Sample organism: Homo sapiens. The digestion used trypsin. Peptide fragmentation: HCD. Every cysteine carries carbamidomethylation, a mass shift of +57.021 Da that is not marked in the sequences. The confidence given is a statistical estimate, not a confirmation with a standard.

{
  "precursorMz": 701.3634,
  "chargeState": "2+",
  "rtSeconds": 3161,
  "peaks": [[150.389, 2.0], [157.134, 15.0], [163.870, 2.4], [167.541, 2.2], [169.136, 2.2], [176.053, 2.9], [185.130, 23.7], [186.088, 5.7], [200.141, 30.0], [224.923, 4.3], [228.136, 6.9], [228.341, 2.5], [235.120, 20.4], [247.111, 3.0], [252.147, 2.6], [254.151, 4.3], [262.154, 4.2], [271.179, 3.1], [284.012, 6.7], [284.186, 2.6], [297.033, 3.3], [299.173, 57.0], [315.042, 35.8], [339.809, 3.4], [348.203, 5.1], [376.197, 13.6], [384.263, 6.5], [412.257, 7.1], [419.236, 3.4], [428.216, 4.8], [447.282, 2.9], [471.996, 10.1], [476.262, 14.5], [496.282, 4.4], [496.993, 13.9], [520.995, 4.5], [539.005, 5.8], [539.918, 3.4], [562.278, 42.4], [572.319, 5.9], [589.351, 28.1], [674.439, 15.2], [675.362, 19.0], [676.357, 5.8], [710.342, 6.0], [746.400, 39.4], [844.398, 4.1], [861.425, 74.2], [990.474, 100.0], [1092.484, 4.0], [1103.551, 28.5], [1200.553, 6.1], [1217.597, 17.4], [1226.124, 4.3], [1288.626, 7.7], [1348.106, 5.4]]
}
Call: IANIQ(deam)DAIWNSR (confidence 99%)
Modifications: deamidation on Q5
Monoisotopic mass: 1400.7048 Da
Explained intensity: 68%
Bonds covered: 10 of 11
From protein: Toll-like receptor 5 (TLR5, O60602)
Organism: Homo sapiens
Measured neutral mass: 1400.712 Da
Residues whose order the peaks leave open: S11-R12
Peak labels: 157.134 -> a2+, 185.130 -> b2+, 186.088 -> int(AN), 200.141 -> int(NI-CO), 228.136 -> int(NI), 262.154 -> y2+, 271.179 -> a3+, 299.173 -> b3+, 376.197 -> y3+, 384.263 -> a4+, 412.257 -> b4+, 428.216 -> int(ANIQ(deam)), 562.278 -> y4+, 675.362 -> y5+, 710.342 -> b7-NH3+, 746.400 -> y6+, 844.398 -> y7-NH3+, 861.425 -> y7+, 990.474 -> y8+, 1103.551 -> y9+, 1217.597 -> y10+, 1288.626 -> y11+